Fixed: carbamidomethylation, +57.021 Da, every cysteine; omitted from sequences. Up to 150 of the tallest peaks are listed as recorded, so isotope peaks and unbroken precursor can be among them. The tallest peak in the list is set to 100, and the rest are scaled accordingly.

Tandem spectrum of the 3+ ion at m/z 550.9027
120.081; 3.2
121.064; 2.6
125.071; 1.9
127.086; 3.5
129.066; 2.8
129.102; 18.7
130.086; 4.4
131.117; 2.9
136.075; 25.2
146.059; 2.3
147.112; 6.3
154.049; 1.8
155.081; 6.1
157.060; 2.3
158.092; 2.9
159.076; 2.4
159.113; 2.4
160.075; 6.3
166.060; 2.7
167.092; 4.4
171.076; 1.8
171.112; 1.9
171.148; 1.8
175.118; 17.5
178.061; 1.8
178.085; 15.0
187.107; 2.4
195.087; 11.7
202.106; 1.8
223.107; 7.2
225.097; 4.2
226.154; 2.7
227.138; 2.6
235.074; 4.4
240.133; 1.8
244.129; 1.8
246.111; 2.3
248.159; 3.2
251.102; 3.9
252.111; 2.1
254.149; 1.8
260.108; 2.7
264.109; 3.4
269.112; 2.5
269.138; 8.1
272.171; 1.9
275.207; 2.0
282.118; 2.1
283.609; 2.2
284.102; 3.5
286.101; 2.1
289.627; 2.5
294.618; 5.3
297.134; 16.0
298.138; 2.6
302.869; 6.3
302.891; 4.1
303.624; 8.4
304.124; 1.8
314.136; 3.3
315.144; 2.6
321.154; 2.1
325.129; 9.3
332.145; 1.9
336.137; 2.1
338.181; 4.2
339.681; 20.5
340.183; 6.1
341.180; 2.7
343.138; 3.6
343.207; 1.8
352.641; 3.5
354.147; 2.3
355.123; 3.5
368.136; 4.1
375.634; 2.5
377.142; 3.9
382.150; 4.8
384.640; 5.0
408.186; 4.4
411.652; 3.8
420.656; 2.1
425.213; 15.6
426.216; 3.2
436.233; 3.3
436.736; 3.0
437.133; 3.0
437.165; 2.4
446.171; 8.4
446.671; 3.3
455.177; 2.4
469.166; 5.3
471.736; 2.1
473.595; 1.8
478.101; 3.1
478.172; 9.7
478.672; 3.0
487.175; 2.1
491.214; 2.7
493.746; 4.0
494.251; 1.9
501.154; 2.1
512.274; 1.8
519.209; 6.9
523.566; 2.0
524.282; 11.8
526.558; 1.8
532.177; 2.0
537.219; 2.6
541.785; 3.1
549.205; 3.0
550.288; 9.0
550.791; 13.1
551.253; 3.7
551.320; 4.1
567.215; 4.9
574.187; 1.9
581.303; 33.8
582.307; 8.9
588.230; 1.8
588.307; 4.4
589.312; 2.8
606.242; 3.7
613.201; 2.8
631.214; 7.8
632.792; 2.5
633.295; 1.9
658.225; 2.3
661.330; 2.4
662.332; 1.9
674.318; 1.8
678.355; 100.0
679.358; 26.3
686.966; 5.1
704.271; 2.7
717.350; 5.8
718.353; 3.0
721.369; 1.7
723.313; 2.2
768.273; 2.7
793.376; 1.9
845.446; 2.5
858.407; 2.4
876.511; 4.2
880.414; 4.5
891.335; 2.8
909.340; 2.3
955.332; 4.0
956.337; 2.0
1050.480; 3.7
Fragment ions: 678.355 (y6), 581.303 (y5), 679.358 (y6 M+1), 136.075 (immonium Y), 339.681 (y6^2), 175.118 (y1), 425.213 (y3), 178.085 (a1), 524.282 (y4), 195.087 (int(HG)), 478.172 (b8-H2O^2), 325.129 (b2-H2O), 582.307 (y5 M+1), 303.624 (b5-H2O^2), 223.107 (int(SY-CO)), 519.209 (b4-H2O), 340.183 (y6^2 M+1), 155.081 (int(PG)), 382.150 (b3-H2O), 880.414 (y8), 167.092 (int(HG-CO)), 408.186 (y3-NH3), 235.074 (int(SM(+15.99))), 338.181 (y2), 225.097 (int(HS)), 955.332 (b8-H2O), 377.142 (b6-H2O^2), 251.102 (int(SY)), 1050.480 (y10-CH4SO), 606.242 (b5-H2O), 343.138 (b2), 127.086 (int(PG-CO)), 264.109 (int(GHS-H2O)), 426.216 (y3 M+1), 437.133 (int(SM(+15.99)SD)), 478.672 (b8-H2O^2 M+1), 158.092 (y1-NH3), 260.108 (b4-H2O^2), 341.180 (int(PGVS)), 315.144 (a2), 537.219 (b4), 269.112 (b4^2), 661.330 (y6-NH3), 187.107 (int(VS)), 159.113 (int(VS-CO)), 909.340 (b8-CH4SO), 723.313 (y13^2), 487.175 (b8^2), 321.154 (y2-NH3), 420.656 (b7-H2O^2), 282.118 (int(GHS)), 956.337 (b8-H2O M+1), 662.332 (y6-NH3 M+1), 793.376 (y7), 332.145 (int(HGH)), 244.129 (int(GVS)), 254.149 (int(PGV)), 304.124 (b5-H2O^2 M+1)
Rank 1: (+42.01)-YHGHSM(+15.99)SDPGVSYR [0.85]
Molecular formula: C70H99N21O24S; Mass error: -1.8 ppm; Share of listed intensity explained: 58%; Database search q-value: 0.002; Protein: Pyruvate dehydrogenase E1 component subunit alpha, somatic form, mitochondrial (Pdha1, P35486); Protein positions: 289-302; Taxon: Mus musculus; Precursor neutral mass: 1649.686 Da

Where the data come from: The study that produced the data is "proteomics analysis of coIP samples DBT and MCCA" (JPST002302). The sample is from Mus musculus. Recorded for this sample: genotype: wild type; treatment: anti-MCCA antibody pull-down. Peptides were produced with trypsin as the protease. Mass spectrometer Q Exactive, fragmentation HCD.